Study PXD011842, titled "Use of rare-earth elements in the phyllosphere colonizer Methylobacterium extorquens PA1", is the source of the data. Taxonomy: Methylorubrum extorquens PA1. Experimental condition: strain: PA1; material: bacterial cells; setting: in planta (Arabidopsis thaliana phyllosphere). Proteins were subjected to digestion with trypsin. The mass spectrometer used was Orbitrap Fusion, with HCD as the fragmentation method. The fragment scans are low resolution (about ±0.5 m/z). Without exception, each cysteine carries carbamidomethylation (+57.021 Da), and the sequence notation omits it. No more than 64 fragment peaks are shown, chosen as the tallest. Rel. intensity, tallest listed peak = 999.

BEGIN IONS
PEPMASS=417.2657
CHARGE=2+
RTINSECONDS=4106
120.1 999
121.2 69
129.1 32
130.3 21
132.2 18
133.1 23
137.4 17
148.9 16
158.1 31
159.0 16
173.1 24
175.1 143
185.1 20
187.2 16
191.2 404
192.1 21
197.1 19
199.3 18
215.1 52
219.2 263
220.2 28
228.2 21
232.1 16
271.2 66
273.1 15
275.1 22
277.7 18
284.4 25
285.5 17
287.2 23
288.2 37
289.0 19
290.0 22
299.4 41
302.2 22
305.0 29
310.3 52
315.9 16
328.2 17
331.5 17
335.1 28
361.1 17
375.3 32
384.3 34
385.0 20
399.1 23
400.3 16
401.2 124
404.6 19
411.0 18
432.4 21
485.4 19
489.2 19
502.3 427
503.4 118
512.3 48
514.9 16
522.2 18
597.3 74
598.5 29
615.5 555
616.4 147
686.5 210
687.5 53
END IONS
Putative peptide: FALTLLR
Conf.: 99%
Runners-up: none in contention
Formula: C40H68N10O9 | Monoisotopic mass: 832.5171 Da | Mass error: -0.3 ppm | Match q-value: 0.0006 | Measured neutral mass: 832.517 Da | Order not shown by the fragments: none
Annotation:
615.5	y_5
502.3	y_4
191.2	a_2
219.2	b_2
686.5	y_6
616.4	y_5 M+1
175.1	y_1
401.2	y_3
503.4	y_4 M+1
597.3	y_5-H2O
271.2	y_2-NH3
687.5	y_6 M+1
288.2	y_2
384.3	y_3-NH3
158.1	y_1-NH3